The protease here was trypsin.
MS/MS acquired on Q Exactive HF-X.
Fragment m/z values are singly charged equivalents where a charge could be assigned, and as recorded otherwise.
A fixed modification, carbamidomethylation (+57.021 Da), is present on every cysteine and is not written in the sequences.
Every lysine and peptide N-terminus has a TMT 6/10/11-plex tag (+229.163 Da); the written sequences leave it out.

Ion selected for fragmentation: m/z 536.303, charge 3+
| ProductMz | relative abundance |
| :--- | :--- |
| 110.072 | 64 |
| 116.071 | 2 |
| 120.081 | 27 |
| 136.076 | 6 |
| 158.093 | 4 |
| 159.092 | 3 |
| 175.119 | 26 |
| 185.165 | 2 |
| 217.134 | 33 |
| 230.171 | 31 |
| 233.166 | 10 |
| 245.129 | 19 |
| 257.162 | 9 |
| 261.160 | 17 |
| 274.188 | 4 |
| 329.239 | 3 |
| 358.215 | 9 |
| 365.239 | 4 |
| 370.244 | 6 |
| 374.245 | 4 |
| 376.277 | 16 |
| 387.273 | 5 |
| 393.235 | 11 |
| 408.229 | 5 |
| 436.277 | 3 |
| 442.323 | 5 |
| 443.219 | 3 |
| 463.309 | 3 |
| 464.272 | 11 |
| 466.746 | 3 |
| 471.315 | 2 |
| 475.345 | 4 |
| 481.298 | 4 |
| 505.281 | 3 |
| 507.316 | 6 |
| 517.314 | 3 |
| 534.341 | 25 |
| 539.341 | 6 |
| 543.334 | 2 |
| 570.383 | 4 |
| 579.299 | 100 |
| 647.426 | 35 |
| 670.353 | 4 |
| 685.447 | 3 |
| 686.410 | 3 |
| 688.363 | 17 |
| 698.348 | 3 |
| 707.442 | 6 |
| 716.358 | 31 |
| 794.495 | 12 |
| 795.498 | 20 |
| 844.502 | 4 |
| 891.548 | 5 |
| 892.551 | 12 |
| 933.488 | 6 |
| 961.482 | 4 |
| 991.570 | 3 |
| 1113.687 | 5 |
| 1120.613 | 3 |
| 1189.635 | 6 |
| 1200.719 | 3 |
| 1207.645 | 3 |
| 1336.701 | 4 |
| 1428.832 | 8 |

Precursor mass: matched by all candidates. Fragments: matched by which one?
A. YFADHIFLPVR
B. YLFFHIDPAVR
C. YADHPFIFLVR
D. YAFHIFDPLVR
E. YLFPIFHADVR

Option C. How many b and y ions match? 3 for A, 3 for B, 11 for C, 5 for D and 3 for E.

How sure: confident
Ion assignments:
b3 579.299
imm H 110.072
y5 647.426
PF-CO internal 217.134
tag ion 230.171
b4 716.358
imm F 120.081
y1 175.119
y4 534.341
PF internal 245.129
a4 688.363
FI internal 261.160
y6 794.495
b2 464.272
b1 393.235
FI-CO internal 233.166
PFI internal 358.215
y2-NH3 257.162
imm Y 136.076
y3-NH3 370.244
y7 891.548
y3 387.273
FIF internal 408.229
y1-NH3 158.093
a1 365.239
IFL internal 374.245
y2 274.188
PFIF internal 505.281
b4-H2O 698.348
y4-NH3 517.314
a2 436.277